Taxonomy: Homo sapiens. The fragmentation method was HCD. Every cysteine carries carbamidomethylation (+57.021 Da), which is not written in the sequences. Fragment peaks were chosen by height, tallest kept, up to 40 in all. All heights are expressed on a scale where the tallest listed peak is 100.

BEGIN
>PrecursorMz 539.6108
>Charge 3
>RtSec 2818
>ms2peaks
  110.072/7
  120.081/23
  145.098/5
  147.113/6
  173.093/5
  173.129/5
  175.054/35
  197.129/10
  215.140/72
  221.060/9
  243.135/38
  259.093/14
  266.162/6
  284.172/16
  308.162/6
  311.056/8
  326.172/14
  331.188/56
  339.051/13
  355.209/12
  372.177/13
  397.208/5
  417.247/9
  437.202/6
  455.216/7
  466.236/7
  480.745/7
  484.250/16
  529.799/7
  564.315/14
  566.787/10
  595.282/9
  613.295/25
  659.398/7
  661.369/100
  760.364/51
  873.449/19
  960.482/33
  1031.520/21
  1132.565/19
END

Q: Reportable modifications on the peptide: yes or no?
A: No, nothing to report.

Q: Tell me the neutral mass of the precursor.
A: Using (m/z − 1.00728) × 3, the mass is 1615.811 Da.

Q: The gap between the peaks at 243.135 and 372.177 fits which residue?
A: Difference 129.042, in line with glutamate (E) (residue mass 129.043).

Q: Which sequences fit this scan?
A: LEELTASLFEEAHK (high, 99%)

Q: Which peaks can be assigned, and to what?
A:
215.140	a2
760.364	y6
243.135	b2
960.482	y8
613.295	y5
120.081	immonium F
1031.520	y9
873.449	y7
1132.565	y10
284.172	y2
484.250	y4
259.093	internal-EE
372.177	b3
355.209	y3
566.787	y10^2+
595.282	y5-H2O
110.072	immonium H
480.745	y8^2+
266.162	y2-H2O
147.113	y1
173.093	internal-TA
145.098	internal-TA-CO

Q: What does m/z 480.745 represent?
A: mz=480.745; ion=y8^2+; description=the last 8 residues (SLFEEAHK), charge 2+